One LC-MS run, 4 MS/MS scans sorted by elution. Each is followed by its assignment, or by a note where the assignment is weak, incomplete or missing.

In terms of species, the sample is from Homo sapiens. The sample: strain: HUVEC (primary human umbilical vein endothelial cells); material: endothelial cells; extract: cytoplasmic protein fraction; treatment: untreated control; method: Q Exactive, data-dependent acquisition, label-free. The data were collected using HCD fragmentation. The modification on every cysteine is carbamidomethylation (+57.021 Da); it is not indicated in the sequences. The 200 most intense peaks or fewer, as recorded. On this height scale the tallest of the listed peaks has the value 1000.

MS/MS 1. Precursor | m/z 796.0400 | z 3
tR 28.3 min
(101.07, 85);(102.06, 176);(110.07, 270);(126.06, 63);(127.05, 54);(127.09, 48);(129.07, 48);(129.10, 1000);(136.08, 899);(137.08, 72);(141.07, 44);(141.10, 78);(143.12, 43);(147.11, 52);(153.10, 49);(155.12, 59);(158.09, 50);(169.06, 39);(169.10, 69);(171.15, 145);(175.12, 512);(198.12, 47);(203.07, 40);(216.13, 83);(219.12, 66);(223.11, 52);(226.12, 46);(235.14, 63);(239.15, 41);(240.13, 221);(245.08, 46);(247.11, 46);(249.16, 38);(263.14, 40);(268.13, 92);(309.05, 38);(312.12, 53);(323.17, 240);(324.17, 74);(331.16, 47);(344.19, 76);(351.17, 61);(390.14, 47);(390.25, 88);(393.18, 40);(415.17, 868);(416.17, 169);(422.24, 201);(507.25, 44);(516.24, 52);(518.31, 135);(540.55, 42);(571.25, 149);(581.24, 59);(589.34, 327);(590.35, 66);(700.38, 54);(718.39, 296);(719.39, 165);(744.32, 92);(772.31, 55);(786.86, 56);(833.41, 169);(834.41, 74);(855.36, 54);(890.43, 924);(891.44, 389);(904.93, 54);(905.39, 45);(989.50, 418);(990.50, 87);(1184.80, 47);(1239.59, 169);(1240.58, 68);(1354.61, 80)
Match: QGVM[Oxidation]VGMGQKDSYVGDEAQSKR
Probability correct: 90%
Not ruled out: -
Modifications: oxidation on M4
Calculated monoisotopic mass: 2385.1053 Da
Precursor mass error: -3.0 ppm
Cleavages seen: 10 of 21
Order not fixed by the main ion series: Q1-K10, S12-Y13, S20-K21
Peak labels: 101.07 a1, 102.06 immonium E, 136.08 immonium Y, 137.08 immonium Y 13C, 158.09 a2, 169.06 b2-NH3, 175.12 y1, 198.12 internal SK-H2O, 203.07 internal DS, 216.13 internal SK, 219.12 internal VM[Oxidation]-CO, 235.14 internal YV-CO, 245.08 internal DE, 247.11 internal VM[Oxidation], 263.14 internal YV, 268.13 b3-NH3, 331.16 internal KDS, 344.19 internal QSK, 390.25 y3, 415.17 b4-NH3, 416.17 b4-NH3 13C, 518.31 y4, 571.25 b6-NH3, 589.34 y5, 590.35 y5 13C, 700.38 y6-H2O, 718.39 y6, 719.39 y6 13C, 833.41 y7, 834.41 y7 13C, 890.43 y8, 891.44 y8 13C, 989.50 y9, 990.50 y9 13C, 1239.59 y11, 1354.61 y12

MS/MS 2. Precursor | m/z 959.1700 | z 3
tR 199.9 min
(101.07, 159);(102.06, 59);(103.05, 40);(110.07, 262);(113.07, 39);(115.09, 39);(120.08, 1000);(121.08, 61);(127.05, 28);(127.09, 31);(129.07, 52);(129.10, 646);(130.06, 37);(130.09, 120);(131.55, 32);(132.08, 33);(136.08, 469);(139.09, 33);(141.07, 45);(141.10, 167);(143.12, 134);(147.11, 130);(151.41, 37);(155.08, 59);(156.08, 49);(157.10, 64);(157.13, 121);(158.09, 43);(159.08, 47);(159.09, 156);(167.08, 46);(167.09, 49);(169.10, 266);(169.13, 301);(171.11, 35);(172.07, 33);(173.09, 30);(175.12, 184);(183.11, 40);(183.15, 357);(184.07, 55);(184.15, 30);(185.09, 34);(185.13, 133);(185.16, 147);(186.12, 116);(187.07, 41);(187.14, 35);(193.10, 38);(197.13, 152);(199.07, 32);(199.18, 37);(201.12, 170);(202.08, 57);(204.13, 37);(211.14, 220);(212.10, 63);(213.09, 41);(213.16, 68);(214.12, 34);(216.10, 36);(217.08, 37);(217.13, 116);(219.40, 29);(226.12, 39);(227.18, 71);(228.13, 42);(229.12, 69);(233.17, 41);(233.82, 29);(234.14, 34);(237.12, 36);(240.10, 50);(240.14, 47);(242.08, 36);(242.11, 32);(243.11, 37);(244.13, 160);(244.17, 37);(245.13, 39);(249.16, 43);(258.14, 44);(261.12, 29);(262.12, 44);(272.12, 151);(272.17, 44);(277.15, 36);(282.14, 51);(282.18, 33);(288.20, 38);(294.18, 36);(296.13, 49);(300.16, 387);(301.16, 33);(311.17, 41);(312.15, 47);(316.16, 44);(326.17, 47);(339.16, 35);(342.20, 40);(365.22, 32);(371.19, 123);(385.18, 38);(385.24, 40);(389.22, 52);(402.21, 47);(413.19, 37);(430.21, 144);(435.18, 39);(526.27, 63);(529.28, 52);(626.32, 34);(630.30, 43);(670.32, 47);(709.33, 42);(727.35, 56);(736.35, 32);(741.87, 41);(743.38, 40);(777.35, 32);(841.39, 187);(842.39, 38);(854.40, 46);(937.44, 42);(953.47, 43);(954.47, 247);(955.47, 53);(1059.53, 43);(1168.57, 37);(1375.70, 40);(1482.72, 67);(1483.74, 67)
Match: IADLAGN[Deamidated]SEVILPVPAFNVINGGSHAGNK
Probability correct: 75%
Not ruled out: IADLAGNSEVILPVPAFN[Deamidated]VINGGSHAGNK (15%)
Peak labels (best match): 102.06 immonium E, 110.07 immonium H, 120.08 immonium F, 121.08 immonium F 13C, 129.10 y1-H2O, 130.09 y1-NH3, 147.11 y1, 157.13 a2, 184.07 internal GGS-H2O, 185.13 b2, 202.08 internal GGS, 243.11 internal AGN, 244.13 y2-NH3, 282.14 b3-H2O, 300.16 b3, 301.16 b3 13C, 365.22 internal PVPA, 371.19 internal ADLA, 389.22 y4, 430.21 internal PAFN, 526.27 y5, 670.32 y7, 709.33 y8-H2O, 727.35 y8, 741.87 y15 2+, 841.39 y9, 842.39 y9 13C, 854.40 b9-H2O, 937.44 y10-NH3, 953.47 b10-H2O, 954.47 y10, 955.47 y10 13C, 1482.72 y15, 1483.74 y15 13C

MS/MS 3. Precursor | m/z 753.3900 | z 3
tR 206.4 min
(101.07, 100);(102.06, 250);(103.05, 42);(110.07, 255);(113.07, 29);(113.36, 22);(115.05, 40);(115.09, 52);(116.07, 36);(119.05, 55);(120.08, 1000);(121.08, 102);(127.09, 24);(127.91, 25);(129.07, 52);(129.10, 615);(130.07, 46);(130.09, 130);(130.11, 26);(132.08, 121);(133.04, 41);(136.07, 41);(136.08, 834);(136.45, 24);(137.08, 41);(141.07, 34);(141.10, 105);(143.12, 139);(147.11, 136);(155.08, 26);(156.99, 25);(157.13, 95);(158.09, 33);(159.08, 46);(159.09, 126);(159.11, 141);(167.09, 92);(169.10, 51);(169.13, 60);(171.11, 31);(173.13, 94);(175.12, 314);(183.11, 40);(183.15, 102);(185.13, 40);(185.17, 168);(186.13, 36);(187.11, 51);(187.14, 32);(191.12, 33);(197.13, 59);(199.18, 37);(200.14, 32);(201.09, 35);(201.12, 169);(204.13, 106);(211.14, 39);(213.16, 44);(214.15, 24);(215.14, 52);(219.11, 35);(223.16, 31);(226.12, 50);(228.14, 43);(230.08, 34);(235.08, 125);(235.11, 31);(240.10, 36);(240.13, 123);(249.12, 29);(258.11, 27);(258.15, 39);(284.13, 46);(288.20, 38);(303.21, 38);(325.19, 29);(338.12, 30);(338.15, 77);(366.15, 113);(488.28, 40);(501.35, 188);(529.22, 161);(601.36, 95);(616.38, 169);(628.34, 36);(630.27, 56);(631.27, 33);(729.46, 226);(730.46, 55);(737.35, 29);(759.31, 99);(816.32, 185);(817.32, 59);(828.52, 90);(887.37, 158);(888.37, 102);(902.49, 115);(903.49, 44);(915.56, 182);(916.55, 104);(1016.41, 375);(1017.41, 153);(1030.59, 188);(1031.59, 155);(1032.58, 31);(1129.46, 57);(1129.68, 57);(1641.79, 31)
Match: [Carbamyl]-KGHYTEGAELVDSVLDVVRK
Probability correct: 85%
Not ruled out: something else (15%)
Modifications: carbamylation on the N-terminus
Calculated monoisotopic mass: 2257.1703 Da
Precursor mass error: -9.8 ppm
Cleavages seen: 8 of 19
Order not fixed by the main ion series: K1-V11
Peak labels: 102.06 immonium E, 110.07 immonium H, 129.10 y1-H2O, 130.09 y1-NH3, 130.11 y1-H2O 13C, 136.08 immonium Y, 137.08 immonium Y 13C, 147.11 y1, 240.10 internal EGA-H2O, 258.11 internal EGA, 303.21 y2, 501.35 y4, 616.38 y5, 729.46 y6, 828.52 y7, 915.56 y8, 1030.59 y9, 1031.59 y9 13C

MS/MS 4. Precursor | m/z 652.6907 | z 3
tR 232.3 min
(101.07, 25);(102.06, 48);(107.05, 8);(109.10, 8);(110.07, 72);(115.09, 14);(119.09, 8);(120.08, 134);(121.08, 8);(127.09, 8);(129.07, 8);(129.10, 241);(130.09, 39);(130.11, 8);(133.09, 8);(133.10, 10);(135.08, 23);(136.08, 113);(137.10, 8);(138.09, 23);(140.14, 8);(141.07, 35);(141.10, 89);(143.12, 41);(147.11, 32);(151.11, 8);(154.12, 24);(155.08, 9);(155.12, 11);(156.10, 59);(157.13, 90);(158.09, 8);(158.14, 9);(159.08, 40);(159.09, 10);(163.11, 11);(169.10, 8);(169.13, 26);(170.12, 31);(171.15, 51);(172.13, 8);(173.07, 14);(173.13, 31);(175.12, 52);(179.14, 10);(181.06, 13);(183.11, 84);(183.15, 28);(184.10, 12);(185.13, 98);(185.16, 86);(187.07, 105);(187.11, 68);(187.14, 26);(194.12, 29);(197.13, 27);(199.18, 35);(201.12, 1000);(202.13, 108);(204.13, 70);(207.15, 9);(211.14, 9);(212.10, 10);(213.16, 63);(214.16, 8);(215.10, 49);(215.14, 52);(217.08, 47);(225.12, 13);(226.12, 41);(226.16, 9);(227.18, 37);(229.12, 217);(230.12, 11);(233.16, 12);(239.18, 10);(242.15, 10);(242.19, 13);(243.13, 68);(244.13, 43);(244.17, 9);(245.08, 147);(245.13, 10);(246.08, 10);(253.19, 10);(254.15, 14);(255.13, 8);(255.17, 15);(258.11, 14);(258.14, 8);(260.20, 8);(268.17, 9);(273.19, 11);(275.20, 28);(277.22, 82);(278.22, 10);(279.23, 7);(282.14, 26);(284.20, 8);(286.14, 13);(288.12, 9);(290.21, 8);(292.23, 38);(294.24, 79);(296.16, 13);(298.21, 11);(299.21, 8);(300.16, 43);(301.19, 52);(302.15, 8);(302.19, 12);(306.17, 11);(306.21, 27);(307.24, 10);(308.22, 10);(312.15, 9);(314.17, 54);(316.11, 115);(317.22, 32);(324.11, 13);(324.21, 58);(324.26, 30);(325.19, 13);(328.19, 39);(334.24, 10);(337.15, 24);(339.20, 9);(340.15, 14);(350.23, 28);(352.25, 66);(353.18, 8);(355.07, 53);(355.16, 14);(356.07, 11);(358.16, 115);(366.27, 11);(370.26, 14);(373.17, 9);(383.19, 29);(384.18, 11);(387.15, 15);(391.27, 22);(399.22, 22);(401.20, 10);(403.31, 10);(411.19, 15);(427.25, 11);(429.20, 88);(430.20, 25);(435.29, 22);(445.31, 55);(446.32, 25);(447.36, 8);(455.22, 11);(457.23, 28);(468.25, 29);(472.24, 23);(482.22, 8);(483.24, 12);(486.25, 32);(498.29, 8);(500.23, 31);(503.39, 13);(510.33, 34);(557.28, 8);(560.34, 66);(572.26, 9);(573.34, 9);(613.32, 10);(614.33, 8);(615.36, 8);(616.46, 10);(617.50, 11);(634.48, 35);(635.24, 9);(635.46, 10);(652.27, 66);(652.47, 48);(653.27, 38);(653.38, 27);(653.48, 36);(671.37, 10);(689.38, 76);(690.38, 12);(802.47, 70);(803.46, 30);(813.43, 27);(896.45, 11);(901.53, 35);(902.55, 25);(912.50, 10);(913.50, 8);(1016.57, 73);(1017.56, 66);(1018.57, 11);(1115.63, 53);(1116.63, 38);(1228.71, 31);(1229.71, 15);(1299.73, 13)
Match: DLADELALVDVIEDKLKG
Probability correct: 98%
Not ruled out: -
Modifications: none
Calculated monoisotopic mass: 1955.0463 Da
Precursor mass error: +2.0 ppm
Cleavages seen: 12 of 17
Order not fixed by the main ion series: D1-L2, D4-A7, K17-G18
Peak labels: 102.06 immonium E, 187.11 y2-NH3, 201.12 a2, 202.13 a2 13C, 204.13 y2, 229.12 b2, 230.12 b2 13C, 282.14 b3-H2O, 284.20 internal ALV, 296.16 internal ELA-H2O, 298.21 internal LAL, 300.16 b3, 314.17 internal ELA, 316.11 internal ADE, 317.22 y3, 328.19 internal LVD, 340.15 internal DEL-H2O, 355.16 internal EDK-H2O, 358.16 internal DEL, 373.17 internal EDK, 427.25 internal ELAL, 429.20 internal LADE, 430.20 internal LADE 13C, 445.31 y4, 446.32 y4 13C, 457.23 internal DVIE, 486.25 internal IEDK, 560.34 y5, 671.37 y6-H2O, 689.38 y6, 690.38 y6 13C, 802.47 y7, 901.53 y8, 912.50 y17-NH3 2+, 1016.57 y9, 1115.63 y10, 1116.63 y10 13C, 1228.71 y11, 1229.71 y11 13C